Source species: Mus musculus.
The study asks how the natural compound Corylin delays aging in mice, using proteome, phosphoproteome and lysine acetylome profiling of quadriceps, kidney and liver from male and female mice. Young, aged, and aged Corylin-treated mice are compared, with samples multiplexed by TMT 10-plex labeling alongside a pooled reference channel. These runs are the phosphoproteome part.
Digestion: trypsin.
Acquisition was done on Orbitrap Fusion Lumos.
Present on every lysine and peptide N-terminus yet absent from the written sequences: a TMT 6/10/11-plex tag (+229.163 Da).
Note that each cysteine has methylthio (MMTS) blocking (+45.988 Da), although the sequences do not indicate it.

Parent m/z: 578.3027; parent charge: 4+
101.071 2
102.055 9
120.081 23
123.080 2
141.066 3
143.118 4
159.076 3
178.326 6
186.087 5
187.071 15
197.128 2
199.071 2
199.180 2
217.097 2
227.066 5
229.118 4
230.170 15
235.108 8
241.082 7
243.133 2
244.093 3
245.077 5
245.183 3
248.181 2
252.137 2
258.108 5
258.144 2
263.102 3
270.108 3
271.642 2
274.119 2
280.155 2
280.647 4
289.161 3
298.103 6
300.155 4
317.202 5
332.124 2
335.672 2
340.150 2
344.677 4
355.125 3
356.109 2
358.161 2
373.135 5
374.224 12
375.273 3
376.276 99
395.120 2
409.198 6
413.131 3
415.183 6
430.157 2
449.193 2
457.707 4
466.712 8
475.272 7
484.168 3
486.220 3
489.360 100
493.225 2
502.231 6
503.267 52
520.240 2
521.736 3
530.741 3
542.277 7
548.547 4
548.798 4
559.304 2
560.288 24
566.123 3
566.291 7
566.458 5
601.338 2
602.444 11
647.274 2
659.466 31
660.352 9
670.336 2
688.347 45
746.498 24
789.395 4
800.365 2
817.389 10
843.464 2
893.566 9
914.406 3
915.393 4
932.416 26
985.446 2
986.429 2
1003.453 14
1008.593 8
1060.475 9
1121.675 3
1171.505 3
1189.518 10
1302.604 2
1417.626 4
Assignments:
ion	m/z
y_1 +K	376.276
y_2 +L	489.360
y_2++	245.183
y_3 +L	602.444
y_4 +G	659.466
y_5 +S	746.498
y_6 +F	893.566
y_7 +D	1008.593
y_8 +L	1121.675
b_1 +S	317.202
b_2 +G	374.224
b_3 +E	503.267
b_4 +G	560.288
b_5 +Q	688.347
b_6 +E	817.389
b_7 +D	932.416
b_8 +A	1003.453
b_9 +G	1060.475
b_10 +E	1189.518
b_11 +L	1302.604
b_12 +D	1417.626
b_4-H2O	542.277
b_5-H2O	670.336
b_6-NH3	800.365
b_7-H2O	914.406
b_7-NH3	915.393
b_8-H2O	985.446
b_8-NH3	986.429
b_10-H2O	1171.505
a_3	475.272
a_5	660.352
a_6	789.395
internal-GE-CO	159.076
internal-GQ	186.087
internal-GE	187.071
internal-FS-H2O	217.097
internal-ED-H2O	227.066
internal-LD	229.118
internal-FS	235.108
internal-EL	243.133
internal-GEG	244.093
internal-ED	245.077
internal-QE	258.108
internal-SGL	258.144
internal-DF	263.102
internal-GEL	300.155
internal-ELD-H2O	340.150
internal-QED-H2O	355.125
internal-ELD	358.161
internal-QED	373.135
internal-GELD	415.183
internal-GQED	430.157
Q immonium	101.071
E immonium	102.055
F immonium	120.081
tag ion	230.170
First choice: SGEGQEDAGELDFSGLLK
Estimated confidence: 0.99
Chemical formula: C94[13C]8H162N22[15N]2O36
Error: +1.0 ppm
Share of listed intensity explained: 83%
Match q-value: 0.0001
Protein: Myosin-binding protein C, slow-type (Mybpc1, A0A571BEN1)
Residues: 165-182
Taxon: Mus musculus
Measured neutral mass: 2309.182 Da